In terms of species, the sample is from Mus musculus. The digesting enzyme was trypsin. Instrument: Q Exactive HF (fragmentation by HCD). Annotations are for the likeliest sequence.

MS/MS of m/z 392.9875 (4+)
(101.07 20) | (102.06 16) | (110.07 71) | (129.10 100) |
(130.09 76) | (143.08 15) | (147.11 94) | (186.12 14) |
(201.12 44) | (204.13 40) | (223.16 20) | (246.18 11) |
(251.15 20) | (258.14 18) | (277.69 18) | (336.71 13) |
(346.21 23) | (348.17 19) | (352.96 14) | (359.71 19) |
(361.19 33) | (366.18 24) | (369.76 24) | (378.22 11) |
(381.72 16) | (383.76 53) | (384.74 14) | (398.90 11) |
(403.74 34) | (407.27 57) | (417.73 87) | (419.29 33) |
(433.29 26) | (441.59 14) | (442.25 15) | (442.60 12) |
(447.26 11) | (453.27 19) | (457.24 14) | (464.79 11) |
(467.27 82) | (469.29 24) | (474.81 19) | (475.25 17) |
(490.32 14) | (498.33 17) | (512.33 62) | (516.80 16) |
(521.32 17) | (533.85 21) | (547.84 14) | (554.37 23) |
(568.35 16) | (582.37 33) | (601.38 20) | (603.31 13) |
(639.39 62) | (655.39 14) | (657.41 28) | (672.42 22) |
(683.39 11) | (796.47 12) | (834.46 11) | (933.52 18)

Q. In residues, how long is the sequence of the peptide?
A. Its length is 15 residues.

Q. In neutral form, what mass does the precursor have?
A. 1567.921 Da, which is the difference m/z − 1.00728 multiplied by 4.

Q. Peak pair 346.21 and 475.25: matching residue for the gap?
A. The two peaks differ by 129.04; this matches glutamate (E), residue mass 129.04.

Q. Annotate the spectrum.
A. 147.11 = y1, 346.21 = y3, 475.25 = y4, 603.31 = y6, 383.76 = b7++, 433.29 = b8++, 512.33 = b10++, 547.84 = b11++, 129.10 = y1-H2O, 130.09 = y1-NH3, 258.14 = y2-NH3, 457.24 = y4-H2O, 474.81 = b9-H2O++, 101.07 = immonium Q, 102.06 = immonium E

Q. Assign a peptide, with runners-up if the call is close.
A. GIRRIVAVTGAEAQK
Reliability: confident, 99%

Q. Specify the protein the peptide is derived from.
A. Alanine--tRNA ligase, cytoplasmic (Aars1, Q8BGQ7), residues 748 to 762.

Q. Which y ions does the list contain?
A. y1, y3, y4 and y6.